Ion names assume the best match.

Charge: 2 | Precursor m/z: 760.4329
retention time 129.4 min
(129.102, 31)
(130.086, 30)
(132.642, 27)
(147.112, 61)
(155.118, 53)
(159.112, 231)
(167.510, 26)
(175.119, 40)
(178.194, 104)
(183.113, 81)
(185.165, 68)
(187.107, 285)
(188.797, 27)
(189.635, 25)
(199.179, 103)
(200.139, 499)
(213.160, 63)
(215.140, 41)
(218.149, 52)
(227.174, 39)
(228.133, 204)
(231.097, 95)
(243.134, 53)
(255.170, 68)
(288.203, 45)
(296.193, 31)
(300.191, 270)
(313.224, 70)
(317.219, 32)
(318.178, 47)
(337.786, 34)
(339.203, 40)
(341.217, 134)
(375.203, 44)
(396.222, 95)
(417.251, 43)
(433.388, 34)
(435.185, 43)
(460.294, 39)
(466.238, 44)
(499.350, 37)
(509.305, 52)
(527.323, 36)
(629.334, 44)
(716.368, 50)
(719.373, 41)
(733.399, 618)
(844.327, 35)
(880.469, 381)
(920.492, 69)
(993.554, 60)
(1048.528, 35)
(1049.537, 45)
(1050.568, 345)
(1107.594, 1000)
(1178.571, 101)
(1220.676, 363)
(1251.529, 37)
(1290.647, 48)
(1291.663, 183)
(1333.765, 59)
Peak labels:
175.119,y1
466.238,y3
733.399,y6
880.469,y7
993.554,y8
1050.568,y9
1107.594,y10
1220.676,y11
1333.765,y12
187.107,b2
300.191,b3
527.323,b6
716.368,y6-17
509.305,b6-18
159.112,a2
185.165,int. VI-28
199.179,int. II-28
213.160,int. VI
227.174,int. II
228.133,int. IGG
341.217,int. IIGG
375.203,int. GGLF
396.222,int. PGIQ
Putative peptide: SVIIGGLFPGIQYR
Confidence: near certain, 99%
PTMs: none
Formula: C72H114N18O18
Precursor mass error: -3.0 ppm
Explained intensity: 66%
Bond coverage: 9 of 13
Source protein: Roundabout homolog 2 (ROBO2, Q9HCK4)
Protein positions: 798-811
Observed mass: 1518.851 Da
Stretches of unproven order: S1-V2, P9-I11, Q12-Y13

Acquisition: Taxonomy: Homo sapiens. The peptides result from digestion with trypsin. Data acquired on Orbitrap Fusion Lumos.